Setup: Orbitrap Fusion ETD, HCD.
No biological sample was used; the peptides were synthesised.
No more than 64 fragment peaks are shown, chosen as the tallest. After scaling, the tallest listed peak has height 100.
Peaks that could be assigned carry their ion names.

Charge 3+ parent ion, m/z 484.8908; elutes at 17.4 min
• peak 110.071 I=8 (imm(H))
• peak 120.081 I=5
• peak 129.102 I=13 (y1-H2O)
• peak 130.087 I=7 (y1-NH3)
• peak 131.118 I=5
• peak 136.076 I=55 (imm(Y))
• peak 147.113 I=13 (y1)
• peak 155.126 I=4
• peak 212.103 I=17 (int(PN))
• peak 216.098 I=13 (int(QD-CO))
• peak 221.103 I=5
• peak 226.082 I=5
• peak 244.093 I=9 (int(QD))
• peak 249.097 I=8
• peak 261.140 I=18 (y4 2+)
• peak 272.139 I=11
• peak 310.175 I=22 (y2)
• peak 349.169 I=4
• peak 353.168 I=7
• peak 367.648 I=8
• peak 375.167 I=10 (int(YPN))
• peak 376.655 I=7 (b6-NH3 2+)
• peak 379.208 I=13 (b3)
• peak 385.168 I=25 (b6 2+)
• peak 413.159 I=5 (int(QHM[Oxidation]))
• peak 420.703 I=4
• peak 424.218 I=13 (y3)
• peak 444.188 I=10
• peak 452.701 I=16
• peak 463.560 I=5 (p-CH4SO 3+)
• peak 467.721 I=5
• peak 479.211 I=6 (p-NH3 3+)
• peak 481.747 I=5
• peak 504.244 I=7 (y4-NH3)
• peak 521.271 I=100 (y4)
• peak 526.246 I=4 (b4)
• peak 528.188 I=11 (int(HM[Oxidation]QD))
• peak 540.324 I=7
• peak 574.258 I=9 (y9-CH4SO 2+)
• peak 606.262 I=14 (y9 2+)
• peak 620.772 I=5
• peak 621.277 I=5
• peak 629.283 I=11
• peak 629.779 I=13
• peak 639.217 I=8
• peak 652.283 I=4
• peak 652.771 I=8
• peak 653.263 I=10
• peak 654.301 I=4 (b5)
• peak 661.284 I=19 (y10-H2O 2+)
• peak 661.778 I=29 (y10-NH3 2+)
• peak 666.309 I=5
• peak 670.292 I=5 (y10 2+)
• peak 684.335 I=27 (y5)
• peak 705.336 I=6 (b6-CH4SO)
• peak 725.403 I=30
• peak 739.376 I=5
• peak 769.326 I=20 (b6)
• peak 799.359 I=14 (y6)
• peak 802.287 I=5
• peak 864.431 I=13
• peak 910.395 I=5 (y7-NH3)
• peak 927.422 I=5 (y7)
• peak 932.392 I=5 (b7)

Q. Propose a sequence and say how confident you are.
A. LQHM[Oxidation]QDYPNYK [almost certain]

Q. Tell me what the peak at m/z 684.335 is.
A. mz=684.335; ion=y5; description=the last 5 residues (YPNYK), charge 1+

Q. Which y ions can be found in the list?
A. y1, y2, y3, y4, y5, y6, y7, y9 and y10.

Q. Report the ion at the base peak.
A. m/z 521.271 represents y4, namely the last 4 residues (PNYK), charge 1+.

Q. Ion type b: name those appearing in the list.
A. b3, b4, b5, b6 and b7.